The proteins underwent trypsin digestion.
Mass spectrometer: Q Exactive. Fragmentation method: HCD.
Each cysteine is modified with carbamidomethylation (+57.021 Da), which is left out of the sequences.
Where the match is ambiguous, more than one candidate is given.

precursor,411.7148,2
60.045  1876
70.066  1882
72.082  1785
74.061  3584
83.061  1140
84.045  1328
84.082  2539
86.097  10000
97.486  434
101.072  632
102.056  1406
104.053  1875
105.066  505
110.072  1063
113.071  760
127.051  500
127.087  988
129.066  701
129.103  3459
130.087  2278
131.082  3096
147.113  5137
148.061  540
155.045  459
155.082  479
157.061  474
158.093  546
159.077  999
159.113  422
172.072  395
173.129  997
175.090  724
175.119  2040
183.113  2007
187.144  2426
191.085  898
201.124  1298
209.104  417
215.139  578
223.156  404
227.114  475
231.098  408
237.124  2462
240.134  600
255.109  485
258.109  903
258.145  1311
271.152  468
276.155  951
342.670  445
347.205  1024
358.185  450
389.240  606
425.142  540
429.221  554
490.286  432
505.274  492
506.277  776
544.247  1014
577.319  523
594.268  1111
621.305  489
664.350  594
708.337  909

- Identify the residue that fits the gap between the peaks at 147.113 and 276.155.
  The spacing of 129.042 matches glutamate (E), whose residue mass is 129.043.

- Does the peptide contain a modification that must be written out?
  Nope.

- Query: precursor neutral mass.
  It comes to 821.415 Da, via (m/z − 1.00728) × 2.

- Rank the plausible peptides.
  ASSSTLEK (confidence 0.99)

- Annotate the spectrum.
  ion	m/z
y1 +K	147.11
y2 +E	276.16
y3 +L	389.24
y4 +T	490.29
y5 +S	577.32
y6 +S	664.35
b2 +AS	159.08
y1-H2O	129.10
y1-NH3	130.09
y2-H2O	258.15
a2	131.08
immonium S	60.05
immonium T	74.06
immonium E-H2O	84.05
immonium K-NH3	84.08
immonium L/I	86.10
immonium E	102.06

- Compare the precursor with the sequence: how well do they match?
  By calculation the m/z is 411.7138, which means an error of +2.4 ppm.